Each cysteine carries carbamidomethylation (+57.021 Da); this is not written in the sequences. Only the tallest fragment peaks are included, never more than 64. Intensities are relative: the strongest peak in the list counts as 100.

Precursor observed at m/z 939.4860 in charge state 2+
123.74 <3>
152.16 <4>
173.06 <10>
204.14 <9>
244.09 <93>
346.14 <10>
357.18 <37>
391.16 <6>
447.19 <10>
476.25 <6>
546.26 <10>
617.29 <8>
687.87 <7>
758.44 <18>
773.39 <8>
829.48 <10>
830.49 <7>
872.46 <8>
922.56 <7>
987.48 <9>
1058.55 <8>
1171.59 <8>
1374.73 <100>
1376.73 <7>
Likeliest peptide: DGALFPGYEVAGVVDAIGK 0.90
PTMs: none | Monoisotopic mass: 1876.9571 Da | Error: +0.2 ppm | Matched intensity: 78% | Neutral mass: 1876.957 Da | Order not fixed by the main ion series: D1-G2, P6-V10, G12-I17, G18-K19
What each peak is:
ion	m/z
y2	204.14
y8	758.44
y9	829.48
y14	1374.73
y14²⁺	687.87
b2	173.06
b3	244.09
b4	357.18
PGYE internal	447.19
PGYEV internal	546.26
PGYEVA internal	617.29

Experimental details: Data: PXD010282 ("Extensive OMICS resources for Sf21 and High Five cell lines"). Species listed for the study: Spodoptera frugiperda and Trichoplusia ni. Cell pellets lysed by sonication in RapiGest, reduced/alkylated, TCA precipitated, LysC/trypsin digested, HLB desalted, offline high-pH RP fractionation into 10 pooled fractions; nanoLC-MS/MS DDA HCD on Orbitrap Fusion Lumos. Experimental condition: strain: High Five; material: cells; extract: tryptic peptides, high pH reversed-phase prefractionated; method: MaxQuant Andromeda peak list, HCD FTMS. Digestion: trypsin. Multiply charged fragments may be listed at their singly charged m/z, since the data were charge-deconvoluted.